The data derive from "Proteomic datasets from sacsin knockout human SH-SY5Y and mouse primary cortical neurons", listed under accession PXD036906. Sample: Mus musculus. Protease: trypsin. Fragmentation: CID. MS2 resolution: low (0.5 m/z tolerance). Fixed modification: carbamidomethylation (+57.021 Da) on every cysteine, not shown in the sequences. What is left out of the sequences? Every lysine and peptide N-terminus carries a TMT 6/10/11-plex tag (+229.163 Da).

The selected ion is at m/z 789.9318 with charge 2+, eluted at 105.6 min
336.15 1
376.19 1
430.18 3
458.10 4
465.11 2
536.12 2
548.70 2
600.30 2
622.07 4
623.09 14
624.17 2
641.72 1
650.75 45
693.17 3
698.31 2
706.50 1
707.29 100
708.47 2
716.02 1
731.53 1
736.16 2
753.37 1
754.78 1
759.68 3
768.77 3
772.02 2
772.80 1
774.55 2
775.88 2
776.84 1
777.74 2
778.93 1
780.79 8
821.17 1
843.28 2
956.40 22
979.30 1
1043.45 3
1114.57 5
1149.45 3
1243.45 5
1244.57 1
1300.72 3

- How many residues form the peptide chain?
  The peptide is 14 residues long.

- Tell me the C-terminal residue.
  F (phenylalanine).

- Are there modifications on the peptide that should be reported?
  Negative.

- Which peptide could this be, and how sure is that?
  {"TVGLGDAISAEGLF": "secure, 99%"}

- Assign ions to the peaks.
  y4 = 465.11, y6 = 623.09, y12 = 1149.45, b2 = 430.18, b8 = 956.40, b9 = 1043.45, b10 = 1114.57, b11 = 1243.45, b12 = 1300.72, prec-H2O^2 = 780.79, y6 13C = 624.17, b11 13C = 1244.57

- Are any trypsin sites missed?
  No missed sites.